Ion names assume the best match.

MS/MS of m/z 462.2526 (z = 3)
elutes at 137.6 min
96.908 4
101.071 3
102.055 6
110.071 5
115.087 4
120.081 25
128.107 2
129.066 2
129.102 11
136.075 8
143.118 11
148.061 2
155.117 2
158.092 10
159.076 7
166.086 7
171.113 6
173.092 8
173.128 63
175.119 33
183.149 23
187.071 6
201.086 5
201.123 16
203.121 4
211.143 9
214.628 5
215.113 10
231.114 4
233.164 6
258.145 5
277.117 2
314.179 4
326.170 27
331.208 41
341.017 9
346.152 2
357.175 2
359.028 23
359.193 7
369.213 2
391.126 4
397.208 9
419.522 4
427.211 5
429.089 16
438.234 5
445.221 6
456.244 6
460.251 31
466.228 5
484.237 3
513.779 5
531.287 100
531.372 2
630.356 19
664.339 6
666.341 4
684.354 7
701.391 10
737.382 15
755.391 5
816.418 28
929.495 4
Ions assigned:
| m/z | ion |
|---|---|
| 175.12 | y1 +R |
| 331.21 | y3 +GV |
| 460.25 | y4 +E |
| 816.42 | y8 |
| 929.50 | y9 +I |
| 513.78 | y10++ +P |
| 201.12 | b2 +SL |
| 258.15 | b3 +G |
| 359.19 | b4 +T |
| 456.24 | b5 +P |
| 158.09 | y1-NH3 |
| 314.18 | y3-NH3 |
| 438.23 | b5-H2O |
| 173.13 | a2 |
| 357.18 | EAVG internal |
| 369.21 | LGTP internal |
| 102.06 | E immonium |
Possible peptides:
1) SLGTPIEAVGEGVR | 85%
2) SLGTPIDGVAEGIR | 5%
Formula: C59H101N17O21
Monoisotopic mass: 1383.7358 Da
Backbone bonds with an ion: 8 of 13
Neutral mass: 1383.736 Da
Stretches of unproven order: S1-L2, E7-G10, G12-V13

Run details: The digestion used trypsin. MS2 spectra: HCD, acquired on Q Exactive.